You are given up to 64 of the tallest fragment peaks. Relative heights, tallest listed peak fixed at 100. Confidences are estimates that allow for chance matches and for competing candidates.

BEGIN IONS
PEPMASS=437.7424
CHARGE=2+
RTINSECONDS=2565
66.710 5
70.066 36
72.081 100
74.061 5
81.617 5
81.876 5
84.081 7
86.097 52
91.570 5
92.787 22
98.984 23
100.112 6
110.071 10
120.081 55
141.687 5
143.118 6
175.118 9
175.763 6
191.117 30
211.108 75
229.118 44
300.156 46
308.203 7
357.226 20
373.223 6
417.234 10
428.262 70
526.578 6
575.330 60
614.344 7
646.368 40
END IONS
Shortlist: {"(+42.01)-SVAFAAPR(+14.02)": "99%"}
Modified residues: acetylation on the N-terminus and methylation on R8 | Elemental formula: C40H63N11O11 | Monoisotopic mass: 873.4709 Da | Error: -0.7 ppm | Share of listed intensity explained: 71% | Cleavages seen: 5 of 7 | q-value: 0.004 | Organism: Homo sapiens | Observed mass: 873.470 Da
Fragment ions: 70.066 [imm. P], 72.081 [imm. V], 120.081 [imm. F], 211.108 [b2-H2O+], 229.118 [b2+], 300.156 [b3+], 357.226 [y3+], 373.223 [y7++], 428.262 [y4+], 575.330 [y5+], 646.368 [y6+]

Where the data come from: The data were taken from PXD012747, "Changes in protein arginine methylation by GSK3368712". Sample origin: Homo sapiens. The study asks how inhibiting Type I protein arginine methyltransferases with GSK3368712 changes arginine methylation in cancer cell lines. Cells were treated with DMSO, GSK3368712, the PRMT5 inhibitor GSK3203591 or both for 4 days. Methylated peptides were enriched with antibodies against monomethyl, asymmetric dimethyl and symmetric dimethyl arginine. Digestion protease: trypsin. The spectra were recorded with HCD fragmentation.